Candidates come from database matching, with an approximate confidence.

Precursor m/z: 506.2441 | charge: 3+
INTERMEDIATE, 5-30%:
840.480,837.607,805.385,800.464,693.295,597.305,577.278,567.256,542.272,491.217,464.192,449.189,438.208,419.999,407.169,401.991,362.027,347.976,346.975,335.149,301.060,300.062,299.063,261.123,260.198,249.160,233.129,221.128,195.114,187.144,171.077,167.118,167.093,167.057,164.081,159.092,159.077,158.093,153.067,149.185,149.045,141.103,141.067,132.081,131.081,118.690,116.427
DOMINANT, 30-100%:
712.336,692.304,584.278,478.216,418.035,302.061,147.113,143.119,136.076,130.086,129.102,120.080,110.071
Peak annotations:
  335.149 y2 +C[+57.0215]R
  464.192 y3 +E
  577.278 y4 +L
  692.304 y5 +D
  805.385 y6 +I
  171.077 b1 +[+42.0106]-Q
  584.278 b4 +RQE
  712.336 b5 +Q
  158.093 y1-17
  438.208 b3-17
  567.256 b4-17
Interpretation: [+42.0106]-QRQEQIDLEC[+57.0215]R (prob. 0.80) / something unlisted (prob. 0.20)
Observed mass: 1515.710 Da

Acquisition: Protein cleavage by trypsin. Acquired with HCD fragmentation.